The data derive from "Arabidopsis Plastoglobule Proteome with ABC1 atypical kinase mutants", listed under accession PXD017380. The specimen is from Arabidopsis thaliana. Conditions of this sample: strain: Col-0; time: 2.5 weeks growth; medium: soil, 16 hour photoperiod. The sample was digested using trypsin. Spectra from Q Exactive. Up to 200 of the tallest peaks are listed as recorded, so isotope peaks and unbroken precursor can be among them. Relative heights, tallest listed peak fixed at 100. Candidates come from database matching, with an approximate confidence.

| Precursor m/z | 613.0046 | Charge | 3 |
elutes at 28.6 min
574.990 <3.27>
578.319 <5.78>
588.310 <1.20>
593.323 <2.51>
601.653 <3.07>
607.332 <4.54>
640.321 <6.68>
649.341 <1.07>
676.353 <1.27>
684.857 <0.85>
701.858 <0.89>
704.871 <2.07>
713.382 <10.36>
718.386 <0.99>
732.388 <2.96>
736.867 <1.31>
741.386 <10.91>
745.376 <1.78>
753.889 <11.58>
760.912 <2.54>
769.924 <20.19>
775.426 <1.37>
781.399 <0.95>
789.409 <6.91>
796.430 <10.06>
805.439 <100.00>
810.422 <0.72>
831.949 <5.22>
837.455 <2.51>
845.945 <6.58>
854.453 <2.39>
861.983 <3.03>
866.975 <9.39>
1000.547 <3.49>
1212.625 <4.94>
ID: NIAIGRPDEATRPDALK (99%)
PTMs: none | Chemical formula: C78H133N25O26 | Calculated monoisotopic mass: 1835.9854 Da | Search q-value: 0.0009
Interpreted peaks:
y16+++ 574.99
prec-NH3+++ 607.33
y12-NH3++ 676.35
y13-NH3++ 704.87
y13++ 713.38
b14-NH3++ 745.38
b14++ 753.89
y14-H2O++ 760.91
y14++ 769.92
b15++ 789.41
y15-H2O++ 796.43
y15++ 805.44
b8 837.46
b16++ 845.95
y16++ 861.98
y9 1000.55
y11 1212.63